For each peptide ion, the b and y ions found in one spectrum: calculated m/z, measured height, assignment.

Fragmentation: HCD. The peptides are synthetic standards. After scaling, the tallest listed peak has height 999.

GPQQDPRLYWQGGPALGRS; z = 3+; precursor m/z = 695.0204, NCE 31
155.081, 150 = b2
283.140, 120 = b3
300.677, 100 = y6++
319.172, 70 = y3
329.188, 10 = y7++
411.199, 50 = b4
432.257, 50 = y4
446.735, 10 = b8++
503.294, 40 = y5
514.767, 20 = y10++
526.226, 100 = b5
528.267, 20 = b9++
600.346, 110 = y6
621.307, 20 = b10++
657.368, 90 = y7
685.336, 20 = b11++
714.389, 330 = y8
779.418, 999 = y14++
836.931, 30 = y15++
842.448, 80 = y9
892.464, 40 = b8
900.961, 100 = y16++
964.990, 80 = y17++
1028.527, 30 = y10
1055.527, 40 = b9
1241.606, 20 = b10

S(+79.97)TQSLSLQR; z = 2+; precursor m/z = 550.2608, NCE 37
175.119, 150 = y1
303.178, 90 = y2
416.262, 100 = y3
503.294, 470 = y4
616.378, 290 = y5
703.410, 999 = y6
831.468, 130 = y7
932.516, 30 = y8

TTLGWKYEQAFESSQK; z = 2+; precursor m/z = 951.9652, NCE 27
147.113, 179 = y1
203.103, 119 = b2
275.171, 149 = y2
362.203, 268 = y3
373.208, 313 = b4
449.235, 447 = y4
559.287, 224 = b5
578.278, 224 = y5
672.825, 119 = y11++
687.382, 149 = b6
725.346, 328 = y6
765.865, 253 = y12++
794.376, 492 = y13++
796.384, 253 = y7
850.446, 209 = b7
850.918, 492 = y14++
901.441, 119 = y15++
924.442, 283 = y8
979.488, 89 = b8
1053.485, 343 = y9
1107.547, 194 = b9
1178.584, 239 = b10
1216.548, 999 = y10
1325.652, 104 = b11
1344.643, 597 = y11
1454.695, 209 = b12
1587.744, 224 = y13
1700.828, 149 = y14

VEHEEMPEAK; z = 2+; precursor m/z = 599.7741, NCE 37
147.113, 579 = y1
218.150, 999 = y2
229.118, 80 = b2
312.635, 30 = b5++
347.193, 70 = y3
366.177, 430 = b3
426.681, 20 = b7++
444.245, 979 = y4
485.719, 649 = y8++
495.220, 220 = b4
550.240, 50 = y9++
575.286, 250 = y5
624.262, 490 = b5
704.328, 260 = y6
755.303, 400 = b6
833.371, 430 = y7
852.356, 20 = b7
970.430, 150 = y8
981.398, 50 = b8
1099.472, 20 = y9

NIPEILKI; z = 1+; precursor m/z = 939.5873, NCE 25
260.197, 100 = y2
325.187, 60 = b3
373.281, 50 = y3
454.230, 160 = b4
486.365, 70 = y4
567.314, 460 = b5
680.398, 340 = b6
712.460, 999 = y6
808.493, 120 = b7

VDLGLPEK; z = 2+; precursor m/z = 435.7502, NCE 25
147.113, 50 = y1
215.103, 559 = b2
276.155, 20 = y2
328.187, 40 = b3
328.703, 120 = y6++
373.208, 599 = y3
385.208, 30 = b4
486.292, 80 = y4
498.292, 20 = b5
543.314, 589 = y5
656.398, 999 = y6
771.425, 809 = y7

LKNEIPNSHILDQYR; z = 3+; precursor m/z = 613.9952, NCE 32
175.119, 60 = y1
242.186, 210 = b2
243.140, 10 = b4++
338.182, 30 = y2
356.229, 80 = b3
466.241, 270 = y3
472.751, 70 = y7++
485.272, 60 = b4
516.267, 60 = y8++
517.275, 70 = b9++
573.289, 50 = y9++
581.268, 150 = y4
598.356, 50 = b5
621.815, 999 = y10++
678.357, 220 = y11++
694.352, 460 = y5
742.878, 50 = y12++
799.900, 280 = y13++
807.436, 290 = y6
809.452, 30 = b7
863.947, 20 = y14++
896.484, 10 = b8
944.495, 80 = y7
1031.527, 70 = y8
1033.542, 20 = b9
1145.570, 40 = y9
1242.623, 490 = y10
1355.707, 10 = y11